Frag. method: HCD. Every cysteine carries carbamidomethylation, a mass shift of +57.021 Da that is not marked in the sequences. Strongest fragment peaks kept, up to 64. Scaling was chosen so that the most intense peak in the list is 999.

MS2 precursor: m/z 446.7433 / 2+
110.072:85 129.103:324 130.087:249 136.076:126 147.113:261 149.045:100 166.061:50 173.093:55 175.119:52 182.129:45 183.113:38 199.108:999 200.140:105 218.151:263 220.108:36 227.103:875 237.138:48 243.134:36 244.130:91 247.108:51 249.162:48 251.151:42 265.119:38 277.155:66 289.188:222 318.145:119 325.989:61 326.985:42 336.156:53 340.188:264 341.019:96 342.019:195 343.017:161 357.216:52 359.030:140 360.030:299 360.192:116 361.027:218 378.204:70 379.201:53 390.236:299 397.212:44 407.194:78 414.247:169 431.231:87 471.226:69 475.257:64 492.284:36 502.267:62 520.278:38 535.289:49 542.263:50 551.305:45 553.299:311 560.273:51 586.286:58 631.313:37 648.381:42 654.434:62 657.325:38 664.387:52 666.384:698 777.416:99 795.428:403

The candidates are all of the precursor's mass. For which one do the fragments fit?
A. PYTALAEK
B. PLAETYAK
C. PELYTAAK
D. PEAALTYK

PELYTAAK, listed as C. b and y ions that find a matching peak: 2 for A, 3 for B, 10 for C and 4 for D.

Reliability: high, 99%
Peak annotations: 199.108 is a2, 227.103 is b2, 666.384 is y6, 795.428 is y7, 129.103 is y1-H2O, 553.299 is y5, 390.236 is y4, 340.188 is b3, 218.151 is y2, 147.113 is y1, 130.087 is y1-NH3, 289.188 is y3, 136.076 is immonium Y, 318.145 is int YTA-H2O, 360.192 is int LYT-H2O, 200.140 is y2-H2O, 777.416 is y7-H2O, 244.130 is int TAA, 407.194 is int YTAA, 378.204 is int LYT, 277.155 is y5 2+, 586.286 is b5-H2O, 173.093 is int TA, 336.156 is int YTA, 247.108 is int YT-H2O, 535.289 is y5-H2O, 657.325 is b6-H2O, 265.119 is int YT, 243.134 is int EL